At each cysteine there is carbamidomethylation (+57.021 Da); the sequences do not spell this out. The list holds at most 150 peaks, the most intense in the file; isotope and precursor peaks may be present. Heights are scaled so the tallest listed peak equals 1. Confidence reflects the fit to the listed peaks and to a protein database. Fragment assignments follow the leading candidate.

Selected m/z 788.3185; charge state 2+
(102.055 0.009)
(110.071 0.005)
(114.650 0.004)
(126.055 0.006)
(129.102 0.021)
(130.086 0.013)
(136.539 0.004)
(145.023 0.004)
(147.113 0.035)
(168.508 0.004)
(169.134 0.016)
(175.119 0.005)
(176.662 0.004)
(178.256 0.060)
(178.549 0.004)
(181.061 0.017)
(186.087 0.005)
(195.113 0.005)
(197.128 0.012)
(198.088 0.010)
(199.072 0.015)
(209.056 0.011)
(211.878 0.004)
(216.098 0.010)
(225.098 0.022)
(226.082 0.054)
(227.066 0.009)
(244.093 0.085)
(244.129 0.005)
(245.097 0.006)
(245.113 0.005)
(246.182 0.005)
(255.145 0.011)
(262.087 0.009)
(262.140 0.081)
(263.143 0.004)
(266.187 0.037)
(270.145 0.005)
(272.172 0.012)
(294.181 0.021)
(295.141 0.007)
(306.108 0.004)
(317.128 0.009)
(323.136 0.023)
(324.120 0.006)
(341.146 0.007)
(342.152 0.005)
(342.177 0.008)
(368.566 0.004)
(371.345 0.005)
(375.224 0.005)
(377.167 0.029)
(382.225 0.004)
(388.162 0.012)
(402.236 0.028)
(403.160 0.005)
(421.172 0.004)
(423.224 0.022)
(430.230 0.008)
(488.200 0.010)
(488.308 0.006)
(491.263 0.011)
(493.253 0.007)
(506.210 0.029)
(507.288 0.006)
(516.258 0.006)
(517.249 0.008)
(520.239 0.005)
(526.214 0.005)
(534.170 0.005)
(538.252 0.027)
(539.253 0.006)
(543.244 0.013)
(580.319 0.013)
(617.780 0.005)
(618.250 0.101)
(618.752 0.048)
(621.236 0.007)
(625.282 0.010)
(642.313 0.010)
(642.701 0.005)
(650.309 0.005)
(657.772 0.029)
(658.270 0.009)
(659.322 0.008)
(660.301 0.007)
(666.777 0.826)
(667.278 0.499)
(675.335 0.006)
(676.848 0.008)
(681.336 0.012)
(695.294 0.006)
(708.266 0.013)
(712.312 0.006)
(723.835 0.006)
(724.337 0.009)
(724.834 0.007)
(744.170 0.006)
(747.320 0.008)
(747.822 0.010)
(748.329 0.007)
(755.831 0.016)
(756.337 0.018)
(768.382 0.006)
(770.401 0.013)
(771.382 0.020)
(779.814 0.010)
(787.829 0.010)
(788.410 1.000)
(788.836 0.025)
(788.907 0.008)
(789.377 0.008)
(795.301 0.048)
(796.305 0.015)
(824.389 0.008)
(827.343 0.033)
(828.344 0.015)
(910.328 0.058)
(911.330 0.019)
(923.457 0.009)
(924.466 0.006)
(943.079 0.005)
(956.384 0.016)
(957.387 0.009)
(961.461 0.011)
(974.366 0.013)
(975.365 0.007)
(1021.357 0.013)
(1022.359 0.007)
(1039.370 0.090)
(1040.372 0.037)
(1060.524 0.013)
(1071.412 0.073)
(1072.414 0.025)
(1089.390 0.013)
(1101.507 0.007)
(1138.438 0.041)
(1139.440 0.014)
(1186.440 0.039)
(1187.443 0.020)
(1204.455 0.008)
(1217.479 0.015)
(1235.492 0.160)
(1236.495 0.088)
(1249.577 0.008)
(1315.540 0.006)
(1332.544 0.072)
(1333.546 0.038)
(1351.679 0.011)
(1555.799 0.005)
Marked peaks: 147.113 is y1 +K, 262.140 is y2 +D, 377.167 is y3 +D, 506.210 is y4 +E, 621.236 is y5 +D, 708.266 is y6 +S, 795.301 is y7 +S, 910.328 is y8 +D, 1039.370 is y9 +E, 1138.438 is y10 +V, 1235.492 is y11 +P, 618.250 is y11^2, 1332.544 is y12 +P, 666.777 is y12^2, 244.093 is b2 +EN, 341.146 is b3 +P, 129.102 is y1-H2O, 130.086 is y1-NH3, 244.129 is y2-H2O, 245.113 is y2-NH3, 488.200 is y4-H2O, 1021.357 is y9-H2O, 1217.479 is y11-H2O, 657.772 is y12-H2O^2, 226.082 is b2-H2O, 227.066 is b2-NH3, 323.136 is b3-H2O, 324.120 is b3-NH3, 421.172 is b4-NH3, 520.239 is b5-NH3, 102.055 is a1, 216.098 is a2, 169.134 is PV-CO internal, 195.113 is PP internal, 197.128 is PV internal, 294.181 is PPV internal, 423.224 is PPVE internal, 538.252 is PPVED internal, 625.282 is PPVEDS internal, 245.097 is b2 isotope, 263.143 is y2 isotope, 539.253 is PPVED internal isotope, 618.752 is y11^2 isotope, 658.270 is y12-H2O^2 isotope, 667.278 is y12^2 isotope, 796.305 is y7 isotope, 911.330 is y8 isotope, 1022.359 is y9-H2O isotope, 1040.372 is y9 isotope, 1139.440 is y10 isotope, 1236.495 is y11 isotope, 1333.546 is y12 isotope
Best hit: ENPPVEDSSDEDDK, probability 99%
Mods: none | Elemental formula: C62H94N16O32 | Theoretical neutral mass: 1574.6220 Da | Bond coverage: 12 of 13 | From protein: Dolichyl-diphosphooligosaccharide--protein glycosyltransferase subunit STT3B (STT3B, Q8TCJ2) | Observed mass: 1574.622 Da | Order not fixed by the main ion series: E1-N2

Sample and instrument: This one is from Homo sapiens. Sample conditions: material: cell lysate affinity pull-down; extract: anti-HA pull-down. enzyme=trypsin. MS2 spectra: HCD, acquired on Orbitrap Fusion Lumos.